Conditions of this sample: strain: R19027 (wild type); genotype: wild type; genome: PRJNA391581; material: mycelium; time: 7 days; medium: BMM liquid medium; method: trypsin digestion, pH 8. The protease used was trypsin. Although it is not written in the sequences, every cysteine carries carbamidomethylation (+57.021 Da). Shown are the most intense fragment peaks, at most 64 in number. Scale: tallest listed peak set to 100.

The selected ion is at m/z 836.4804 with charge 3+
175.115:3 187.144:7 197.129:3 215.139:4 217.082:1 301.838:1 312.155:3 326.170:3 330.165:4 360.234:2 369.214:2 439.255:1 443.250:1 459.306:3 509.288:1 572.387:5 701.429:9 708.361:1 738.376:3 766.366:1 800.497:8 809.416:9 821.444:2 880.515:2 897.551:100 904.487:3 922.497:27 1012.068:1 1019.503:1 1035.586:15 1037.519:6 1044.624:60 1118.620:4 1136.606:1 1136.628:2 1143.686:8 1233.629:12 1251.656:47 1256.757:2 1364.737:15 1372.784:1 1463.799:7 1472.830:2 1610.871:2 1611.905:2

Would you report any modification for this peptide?
No reportable modification.

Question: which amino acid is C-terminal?
Arginine (R).

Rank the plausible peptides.
TLTAVHDAILTDLVFPVEIVGKR [confident]

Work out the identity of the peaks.
187.144 -> a2; 197.129 -> b2-H2O; 215.139 -> b2; 217.082 -> internal-TD; 312.155 -> internal-LTD-H2O; 326.170 -> internal-PVE; 330.165 -> internal-LTD; 360.234 -> y3; 369.214 -> b4-H2O; 439.255 -> internal-PVEI; 443.250 -> internal-ILTD; 459.306 -> y4; 509.288 -> b10-H2O^2+; 572.387 -> y5; 701.429 -> y6; 738.376 -> b7; 800.497 -> y7; 809.416 -> b8; 880.515 -> y8-NH3; 897.551 -> y8; 904.487 -> b9-H2O; 922.497 -> b9; 1035.586 -> b10; 1044.624 -> y9; 1118.620 -> b11-H2O; 1136.628 -> b11; 1143.686 -> y10; 1251.656 -> b12; 1364.737 -> b13; 1463.799 -> b14; 1472.830 -> y13; 1610.871 -> b15

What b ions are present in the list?
b2, b7, b8, b9, b10, b11, b12, b13, b14 and b15.

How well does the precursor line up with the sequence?
Calculated m/z 836.4792 implies an error of +1.4 ppm.